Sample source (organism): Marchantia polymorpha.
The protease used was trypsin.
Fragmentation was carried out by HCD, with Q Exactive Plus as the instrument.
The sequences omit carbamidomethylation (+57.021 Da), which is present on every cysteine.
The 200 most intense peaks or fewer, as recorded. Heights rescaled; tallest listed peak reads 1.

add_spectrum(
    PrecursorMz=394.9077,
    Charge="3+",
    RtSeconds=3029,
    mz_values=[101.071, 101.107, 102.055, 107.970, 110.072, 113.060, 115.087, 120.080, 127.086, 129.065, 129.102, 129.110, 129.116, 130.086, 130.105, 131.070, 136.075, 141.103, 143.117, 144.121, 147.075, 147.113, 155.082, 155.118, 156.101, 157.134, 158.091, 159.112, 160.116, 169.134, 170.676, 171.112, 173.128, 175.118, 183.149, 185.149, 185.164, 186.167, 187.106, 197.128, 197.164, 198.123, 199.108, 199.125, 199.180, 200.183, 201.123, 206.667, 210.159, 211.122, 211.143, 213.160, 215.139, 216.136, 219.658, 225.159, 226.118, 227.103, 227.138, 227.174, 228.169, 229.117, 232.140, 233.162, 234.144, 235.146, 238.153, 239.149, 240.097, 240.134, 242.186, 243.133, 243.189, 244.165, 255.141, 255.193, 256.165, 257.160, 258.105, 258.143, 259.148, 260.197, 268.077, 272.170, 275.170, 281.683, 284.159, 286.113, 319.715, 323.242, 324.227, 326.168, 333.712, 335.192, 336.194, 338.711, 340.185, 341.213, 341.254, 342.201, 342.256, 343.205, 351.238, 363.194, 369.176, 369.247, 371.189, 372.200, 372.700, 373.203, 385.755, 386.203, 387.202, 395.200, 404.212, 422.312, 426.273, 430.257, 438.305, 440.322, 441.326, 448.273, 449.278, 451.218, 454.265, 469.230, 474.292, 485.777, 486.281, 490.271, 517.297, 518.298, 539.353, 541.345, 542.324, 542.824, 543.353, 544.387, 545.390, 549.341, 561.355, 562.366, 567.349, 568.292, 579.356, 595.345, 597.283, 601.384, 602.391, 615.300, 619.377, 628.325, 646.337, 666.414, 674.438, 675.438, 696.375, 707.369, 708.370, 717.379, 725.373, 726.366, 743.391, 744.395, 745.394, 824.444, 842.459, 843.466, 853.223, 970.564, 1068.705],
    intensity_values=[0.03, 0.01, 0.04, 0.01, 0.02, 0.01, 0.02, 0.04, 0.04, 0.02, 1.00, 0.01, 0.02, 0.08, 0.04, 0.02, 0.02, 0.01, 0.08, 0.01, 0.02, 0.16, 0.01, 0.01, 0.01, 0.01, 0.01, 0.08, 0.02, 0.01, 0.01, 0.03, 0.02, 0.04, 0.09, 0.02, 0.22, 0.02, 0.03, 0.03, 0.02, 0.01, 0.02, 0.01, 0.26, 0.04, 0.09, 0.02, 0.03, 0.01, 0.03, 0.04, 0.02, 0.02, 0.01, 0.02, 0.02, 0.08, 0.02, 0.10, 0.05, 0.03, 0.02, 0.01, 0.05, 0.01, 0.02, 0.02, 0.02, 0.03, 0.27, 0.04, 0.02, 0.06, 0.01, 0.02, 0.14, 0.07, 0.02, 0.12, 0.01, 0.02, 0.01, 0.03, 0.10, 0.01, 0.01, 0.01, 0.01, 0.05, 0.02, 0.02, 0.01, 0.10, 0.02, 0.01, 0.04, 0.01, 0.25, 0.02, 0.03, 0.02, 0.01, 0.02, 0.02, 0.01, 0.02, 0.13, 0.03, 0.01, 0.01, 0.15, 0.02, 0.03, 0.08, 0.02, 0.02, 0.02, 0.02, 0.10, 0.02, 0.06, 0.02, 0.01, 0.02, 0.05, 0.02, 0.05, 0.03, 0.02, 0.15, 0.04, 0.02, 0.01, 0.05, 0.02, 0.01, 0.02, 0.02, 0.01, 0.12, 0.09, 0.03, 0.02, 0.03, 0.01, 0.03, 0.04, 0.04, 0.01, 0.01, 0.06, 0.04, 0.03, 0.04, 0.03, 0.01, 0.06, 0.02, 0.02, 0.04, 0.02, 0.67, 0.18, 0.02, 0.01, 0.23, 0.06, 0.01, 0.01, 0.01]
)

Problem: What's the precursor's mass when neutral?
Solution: In daltons, 1181.701, from (m/z − 1.00728) × 3.

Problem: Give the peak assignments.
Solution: 147.11: y1 +K, 275.17: y2 +Q, 404.21: y3 +E, 517.30: y4 +I, 646.34: y5 +E, 743.39: y6 +P, 372.20: y6^2, 842.46: y7 +V, 485.78: y8^2 +K, 542.32: y9^2 +L, 213.16: b2 +VL, 341.25: b3 +K, 440.32: b4 +V, 666.41: b6 +PE, 333.71: b6^2, 129.10: y1-18, 130.09: y1-17, 257.16: y2-18, 258.14: y2-17, 386.20: y3-18, 628.33: y5-18, 726.37: y6-17, 363.19: y6-18^2, 824.44: y7-18, 323.24: b3-18, 324.23: b3-17, 422.31: b4-18, 185.16: a2, 169.13: internal VP-28, 197.13: internal VP, 199.11: internal PE-28, 215.14: internal EI-28, 227.10: internal PE, 228.17: internal KV, 240.10: internal EQ-18, 242.19: internal LK, 243.13: internal EI, 258.11: internal EQ, 326.17: internal VPE, 340.19: internal PEI, 371.19: internal IEQ, 438.31: internal LKVP, 454.27: internal KVPE, 469.23: internal PEIE, 597.28: internal PEIEQ, 101.07: imm(Q), 101.11: imm(K), 102.06: imm(E), 186.17: a2+i, 243.19: internal LK+i, 259.15: y2-17+i, 342.26: b3+i, 372.70: y6^2+i, 373.20: y6^2+2i, 441.33: b4+i, 486.28: y8^2+i, 518.30: y4+i, 542.82: y9^2+i, 744.40: y6+i, 745.39: y6+2i, 843.47: y7+i

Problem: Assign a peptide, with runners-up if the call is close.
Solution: VLKVPEIEQK
Certainty: 99%

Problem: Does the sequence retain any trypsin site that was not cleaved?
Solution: Number missed: 1, directly after K3.

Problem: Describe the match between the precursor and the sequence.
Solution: The calculated m/z comes out at 394.9079, for an error of -0.6 ppm.